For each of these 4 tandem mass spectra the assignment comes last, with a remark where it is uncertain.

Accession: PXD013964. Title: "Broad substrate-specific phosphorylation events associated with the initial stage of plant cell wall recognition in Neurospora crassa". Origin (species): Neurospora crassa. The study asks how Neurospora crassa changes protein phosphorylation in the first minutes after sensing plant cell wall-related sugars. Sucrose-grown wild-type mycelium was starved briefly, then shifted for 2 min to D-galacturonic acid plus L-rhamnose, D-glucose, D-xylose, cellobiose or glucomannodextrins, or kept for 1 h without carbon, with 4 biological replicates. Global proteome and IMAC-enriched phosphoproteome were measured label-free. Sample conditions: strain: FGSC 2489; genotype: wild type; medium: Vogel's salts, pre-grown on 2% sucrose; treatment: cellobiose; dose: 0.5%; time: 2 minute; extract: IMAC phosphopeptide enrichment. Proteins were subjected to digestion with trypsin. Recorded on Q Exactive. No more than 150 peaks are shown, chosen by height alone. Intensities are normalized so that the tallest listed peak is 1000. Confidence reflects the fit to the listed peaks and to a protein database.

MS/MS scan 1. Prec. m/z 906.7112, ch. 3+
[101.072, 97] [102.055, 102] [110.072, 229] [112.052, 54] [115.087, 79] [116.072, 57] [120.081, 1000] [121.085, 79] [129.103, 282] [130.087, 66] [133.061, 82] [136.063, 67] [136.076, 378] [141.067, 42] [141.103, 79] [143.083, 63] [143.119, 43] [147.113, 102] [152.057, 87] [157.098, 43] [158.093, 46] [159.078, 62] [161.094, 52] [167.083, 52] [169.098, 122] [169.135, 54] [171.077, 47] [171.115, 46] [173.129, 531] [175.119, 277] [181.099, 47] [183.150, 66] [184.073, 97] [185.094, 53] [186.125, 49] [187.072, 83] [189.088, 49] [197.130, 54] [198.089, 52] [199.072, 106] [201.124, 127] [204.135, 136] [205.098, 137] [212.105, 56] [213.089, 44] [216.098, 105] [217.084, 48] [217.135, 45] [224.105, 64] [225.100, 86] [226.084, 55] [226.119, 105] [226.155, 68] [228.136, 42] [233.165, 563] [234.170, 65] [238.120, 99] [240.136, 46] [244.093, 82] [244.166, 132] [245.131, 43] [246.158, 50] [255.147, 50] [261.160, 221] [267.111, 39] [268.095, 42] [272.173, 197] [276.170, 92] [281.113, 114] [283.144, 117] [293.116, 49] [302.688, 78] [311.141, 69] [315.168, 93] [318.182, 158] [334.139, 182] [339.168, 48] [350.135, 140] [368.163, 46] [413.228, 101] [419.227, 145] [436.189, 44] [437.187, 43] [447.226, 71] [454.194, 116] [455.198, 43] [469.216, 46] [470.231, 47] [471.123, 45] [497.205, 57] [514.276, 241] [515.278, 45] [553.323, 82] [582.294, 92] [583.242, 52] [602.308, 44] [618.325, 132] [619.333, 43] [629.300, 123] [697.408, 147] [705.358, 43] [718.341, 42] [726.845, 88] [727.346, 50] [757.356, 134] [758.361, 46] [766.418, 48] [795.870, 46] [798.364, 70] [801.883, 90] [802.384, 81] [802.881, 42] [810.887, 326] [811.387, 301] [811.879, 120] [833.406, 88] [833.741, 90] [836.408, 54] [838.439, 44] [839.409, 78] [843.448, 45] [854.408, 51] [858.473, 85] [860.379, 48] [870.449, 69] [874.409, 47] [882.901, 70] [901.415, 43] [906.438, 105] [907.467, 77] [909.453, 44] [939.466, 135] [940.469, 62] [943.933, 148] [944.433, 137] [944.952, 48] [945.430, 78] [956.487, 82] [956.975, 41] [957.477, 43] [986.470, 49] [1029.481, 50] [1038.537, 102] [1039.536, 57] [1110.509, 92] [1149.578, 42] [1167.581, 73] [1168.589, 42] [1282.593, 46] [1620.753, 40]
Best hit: TSNSM[Oxidation]NT[Phospho]PNSERNPFFSEYSQGK
Confidence: 50%
Other contenders: TSNS[Phospho]M[Oxidation]NTPNSERNPFFSEYSQGK (30%)
These differ only in where the modification sits.
Protein: Pal1-domain-containing protein (NCU00687, Q7SHW7); Location: 410-432
What each peak is for the first candidate: 101.072 [immonium Q] | 102.055 [immonium E] | 120.081 [immonium F] | 121.085 [immonium F isotope] | 129.103 [y1-H2O] | 130.087 [y1-NH3] | 136.076 [immonium Y] | 147.113 [y1] | 161.094 [a2] | 171.077 [b2-H2O] | 186.125 [y2-H2O] | 189.088 [b2] | 204.135 [y2] | 315.168 [y3-NH3] | 419.227 [y4] | 582.294 [y5] | 798.364 [y7] | 943.933 [y16++] | 944.433 [y16++ isotope]

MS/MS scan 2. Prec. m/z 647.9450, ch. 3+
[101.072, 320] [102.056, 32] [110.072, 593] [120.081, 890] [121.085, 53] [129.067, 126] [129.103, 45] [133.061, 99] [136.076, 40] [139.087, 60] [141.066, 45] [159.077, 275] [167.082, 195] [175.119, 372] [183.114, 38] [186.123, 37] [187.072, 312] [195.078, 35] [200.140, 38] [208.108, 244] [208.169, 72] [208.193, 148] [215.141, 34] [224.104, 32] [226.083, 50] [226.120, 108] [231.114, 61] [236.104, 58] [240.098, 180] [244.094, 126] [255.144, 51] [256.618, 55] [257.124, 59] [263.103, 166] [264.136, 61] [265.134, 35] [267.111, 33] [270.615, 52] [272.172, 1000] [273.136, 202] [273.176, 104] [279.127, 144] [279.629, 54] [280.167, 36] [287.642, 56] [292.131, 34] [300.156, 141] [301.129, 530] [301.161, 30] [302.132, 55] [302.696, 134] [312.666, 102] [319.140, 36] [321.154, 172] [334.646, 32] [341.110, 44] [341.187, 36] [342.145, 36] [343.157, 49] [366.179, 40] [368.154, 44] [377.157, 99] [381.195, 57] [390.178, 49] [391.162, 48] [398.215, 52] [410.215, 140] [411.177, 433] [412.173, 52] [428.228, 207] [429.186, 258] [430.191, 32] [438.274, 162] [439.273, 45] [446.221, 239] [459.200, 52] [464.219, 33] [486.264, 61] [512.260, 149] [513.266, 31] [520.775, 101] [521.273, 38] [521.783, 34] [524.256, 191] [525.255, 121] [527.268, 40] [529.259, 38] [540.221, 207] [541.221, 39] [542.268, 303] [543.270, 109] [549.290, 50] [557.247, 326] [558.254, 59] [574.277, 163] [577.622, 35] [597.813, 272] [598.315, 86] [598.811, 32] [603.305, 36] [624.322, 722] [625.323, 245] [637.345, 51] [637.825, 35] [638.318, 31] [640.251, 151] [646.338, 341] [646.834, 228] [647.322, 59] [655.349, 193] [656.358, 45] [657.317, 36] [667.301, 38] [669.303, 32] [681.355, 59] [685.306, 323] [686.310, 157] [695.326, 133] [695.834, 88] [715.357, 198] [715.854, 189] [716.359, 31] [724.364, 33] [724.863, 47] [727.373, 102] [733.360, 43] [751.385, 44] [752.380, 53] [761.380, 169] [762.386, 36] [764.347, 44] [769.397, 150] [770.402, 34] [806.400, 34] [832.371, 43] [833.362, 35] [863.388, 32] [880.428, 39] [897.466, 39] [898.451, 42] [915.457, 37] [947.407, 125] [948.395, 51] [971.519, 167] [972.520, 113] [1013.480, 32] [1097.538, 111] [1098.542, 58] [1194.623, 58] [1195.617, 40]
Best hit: HYQQQFDQNLNSS[Phospho]PR
Confidence: 85%
Other contenders: HYQQQFDQNLNS[Phospho]SPR (10%)
These differ only in where the modification sits.
Precursor error: -1.8 ppm; Bonds covered: 9 of 14; Protein: TEM1 (NCU08878, Q7S789); Location: 50-64
What each peak is for the first candidate: 101.072 [immonium Q] | 110.072 [immonium H] | 120.081 [immonium F] | 121.085 [immonium F isotope] | 136.076 [immonium Y] | 175.119 [y1] | 244.094 [DQ internal] | 255.144 [y2-NH3] | 257.124 [QQ internal] | 263.103 [FD internal] | 264.136 [YQ-CO internal] | 270.615 [b4-NH3++] | 272.172 [y2] | 273.136 [a2] | 273.176 [y2 isotope] | 279.127 [b4++] | 279.629 [b4++ isotope] | 292.131 [YQ internal] | 301.129 [b2] | 302.132 [b2 isotope] | 334.646 [b5-NH3++] | 343.157 [b5++] | 391.162 [QFD internal] | 411.177 [b3-H2O] | 428.228 [y4-H3PO4] | 429.186 [b3] | 430.191 [b3 isotope] | 540.221 [b4-NH3] | 541.221 [b4-NH3 isotope] | 542.268 [y5-H3PO4] | 543.270 [y5-H3PO4 isotope] | 557.247 [b4] | 558.254 [b4 isotope] | 640.251 [y5] | 655.349 [y6-H3PO4] | 656.358 [y6-H3PO4 isotope] | 667.301 [b5-H2O] | 685.306 [b5] | 686.310 [b5 isotope] | 769.397 [y7-H3PO4] | 770.402 [y7-H3PO4 isotope] | 832.371 [b6] | 947.407 [b7]

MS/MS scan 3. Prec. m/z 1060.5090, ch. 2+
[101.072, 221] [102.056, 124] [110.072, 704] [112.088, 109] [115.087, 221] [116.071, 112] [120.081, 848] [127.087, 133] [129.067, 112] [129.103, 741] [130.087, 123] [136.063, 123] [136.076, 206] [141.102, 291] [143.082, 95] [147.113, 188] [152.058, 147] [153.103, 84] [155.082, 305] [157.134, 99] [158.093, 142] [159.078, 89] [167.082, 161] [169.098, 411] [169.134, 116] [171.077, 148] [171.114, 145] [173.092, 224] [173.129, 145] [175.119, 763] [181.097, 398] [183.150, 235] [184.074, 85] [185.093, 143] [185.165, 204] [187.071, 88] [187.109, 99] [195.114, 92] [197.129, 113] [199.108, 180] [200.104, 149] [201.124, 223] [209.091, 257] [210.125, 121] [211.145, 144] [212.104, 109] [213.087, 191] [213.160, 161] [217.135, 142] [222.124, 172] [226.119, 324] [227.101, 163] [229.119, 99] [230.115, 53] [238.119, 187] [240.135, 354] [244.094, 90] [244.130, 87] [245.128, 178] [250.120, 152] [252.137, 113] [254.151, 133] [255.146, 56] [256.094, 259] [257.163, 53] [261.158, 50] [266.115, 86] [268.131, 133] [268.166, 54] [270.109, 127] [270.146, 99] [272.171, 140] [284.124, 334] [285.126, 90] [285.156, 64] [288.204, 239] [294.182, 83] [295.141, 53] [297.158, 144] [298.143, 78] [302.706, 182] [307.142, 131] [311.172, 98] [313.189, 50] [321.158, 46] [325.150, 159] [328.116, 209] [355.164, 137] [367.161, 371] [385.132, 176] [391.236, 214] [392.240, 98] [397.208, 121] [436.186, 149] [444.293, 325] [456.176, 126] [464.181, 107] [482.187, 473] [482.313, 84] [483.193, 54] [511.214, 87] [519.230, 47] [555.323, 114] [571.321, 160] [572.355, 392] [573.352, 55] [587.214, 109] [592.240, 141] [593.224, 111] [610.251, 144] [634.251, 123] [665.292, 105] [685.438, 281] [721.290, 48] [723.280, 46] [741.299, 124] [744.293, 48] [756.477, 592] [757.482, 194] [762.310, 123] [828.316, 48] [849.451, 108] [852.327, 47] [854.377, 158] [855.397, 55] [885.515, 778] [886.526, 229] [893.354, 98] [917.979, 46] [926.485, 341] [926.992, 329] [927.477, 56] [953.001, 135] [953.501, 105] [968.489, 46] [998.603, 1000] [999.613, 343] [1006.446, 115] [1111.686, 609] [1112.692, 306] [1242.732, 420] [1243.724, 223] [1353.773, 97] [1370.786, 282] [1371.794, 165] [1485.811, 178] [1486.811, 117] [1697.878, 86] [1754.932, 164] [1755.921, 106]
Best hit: ST[Phospho]PGPDDQMIIEAIQGVLR
Confidence: 80%
Other contenders: S[Phospho]TPGPDDQMIIEAIQGVLR (20%)
These differ only in where the modification sits.
Protein: Chitin synthase A (NCU04350, Q7RX26); Location: 1758-1776
What each peak is for the first candidate: 101.072 [immonium Q] | 102.056 [immonium E] | 112.088 [immonium R-NH3] | 158.093 [y1-NH3] | 171.077 [b2-H3PO4] | 175.119 [y1] | 252.137 [PGP internal] | 268.131 [b3-H3PO4] | 270.109 [GPD internal] | 285.156 [QGV internal] | 288.204 [y2] | 313.189 [AIQ internal] | 325.150 [b4-H3PO4] | 328.116 [PDD internal] | 367.161 [PGPD internal] | 444.293 [y4] | 456.176 [PDDQ internal] | 482.187 [PGPDD internal] | 483.193 [PGPDD internal isotope] | 555.323 [y5-NH3] | 572.355 [y5] | 587.214 [PDDQM internal] | 610.251 [PGPDDQ internal] | 685.438 [y6] | 756.477 [y7] | 757.482 [y7 isotope] | 849.451 [y15++] | 885.515 [y8] | 886.526 [y8 isotope] | 917.979 [y17-NH3++] | 926.485 [y17++] | 926.992 [y17++ isotope] | 998.603 [y9] | 999.613 [y9 isotope] | 1111.686 [y10] | 1112.692 [y10 isotope] | 1242.732 [y11] | 1353.773 [y12-NH3] | 1370.786 [y12] | 1371.794 [y12 isotope] | 1485.811 [y13] | 1486.811 [y13 isotope] | 1697.878 [y15] | 1754.932 [y16] | 1755.921 [y16 isotope]

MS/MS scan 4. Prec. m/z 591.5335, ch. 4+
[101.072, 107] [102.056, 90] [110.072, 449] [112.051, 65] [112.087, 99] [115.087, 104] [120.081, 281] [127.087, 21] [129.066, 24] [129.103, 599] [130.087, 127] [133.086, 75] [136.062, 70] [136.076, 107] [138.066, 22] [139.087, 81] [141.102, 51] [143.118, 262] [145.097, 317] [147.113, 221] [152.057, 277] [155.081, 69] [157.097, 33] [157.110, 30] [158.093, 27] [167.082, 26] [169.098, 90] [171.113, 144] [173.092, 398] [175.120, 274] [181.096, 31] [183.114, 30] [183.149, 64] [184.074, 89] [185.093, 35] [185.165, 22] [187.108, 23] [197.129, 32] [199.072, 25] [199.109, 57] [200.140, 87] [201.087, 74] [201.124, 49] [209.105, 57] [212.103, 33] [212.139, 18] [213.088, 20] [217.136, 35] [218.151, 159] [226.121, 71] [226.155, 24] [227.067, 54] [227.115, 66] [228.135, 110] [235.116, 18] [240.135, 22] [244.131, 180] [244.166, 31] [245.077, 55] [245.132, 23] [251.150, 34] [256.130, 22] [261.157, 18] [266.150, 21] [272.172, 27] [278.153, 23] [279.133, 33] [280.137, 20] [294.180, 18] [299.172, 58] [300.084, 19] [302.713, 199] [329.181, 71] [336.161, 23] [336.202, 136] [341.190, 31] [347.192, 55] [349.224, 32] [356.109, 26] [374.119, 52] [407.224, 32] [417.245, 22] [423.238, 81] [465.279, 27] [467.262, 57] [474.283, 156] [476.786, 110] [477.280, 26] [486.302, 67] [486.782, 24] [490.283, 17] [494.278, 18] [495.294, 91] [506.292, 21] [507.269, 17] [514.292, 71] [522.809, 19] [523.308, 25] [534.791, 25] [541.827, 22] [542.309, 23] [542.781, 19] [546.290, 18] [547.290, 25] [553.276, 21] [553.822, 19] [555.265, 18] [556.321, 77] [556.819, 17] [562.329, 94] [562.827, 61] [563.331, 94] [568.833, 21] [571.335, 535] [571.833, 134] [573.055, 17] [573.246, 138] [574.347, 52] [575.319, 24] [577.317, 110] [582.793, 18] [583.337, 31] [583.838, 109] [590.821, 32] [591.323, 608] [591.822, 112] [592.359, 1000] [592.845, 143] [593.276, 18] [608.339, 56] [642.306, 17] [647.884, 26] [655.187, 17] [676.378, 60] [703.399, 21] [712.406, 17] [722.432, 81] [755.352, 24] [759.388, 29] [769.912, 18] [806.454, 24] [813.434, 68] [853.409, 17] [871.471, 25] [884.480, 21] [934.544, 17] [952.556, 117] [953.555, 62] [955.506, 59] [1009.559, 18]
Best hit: TAAVAES[Phospho]DDEDVKPGPSKPNKK
Confidence: 90%
Precursor error: -0.2 ppm; Bonds covered: 8 of 21; Protein: Replication factor C subunit 1 (NCU06767, Q7SCC0); Location: 207-228
What each peak is: 102.056 [immonium E] | 129.103 [y1-H2O] | 130.087 [y1-NH3] | 145.097 [a2] | 147.113 [y1] | 155.081 [b2-H2O] | 173.092 [b2] | 226.121 [b3-H2O] | 244.131 [b3] | 245.132 [b3 isotope] | 476.786 [y9++] | 486.302 [y4] | 647.884 [y12++] | 703.399 [y13-H2O++] | 712.406 [y13++] | 769.912 [y14++] | 934.544 [y9-H2O] | 952.556 [y9] | 953.555 [y9 isotope]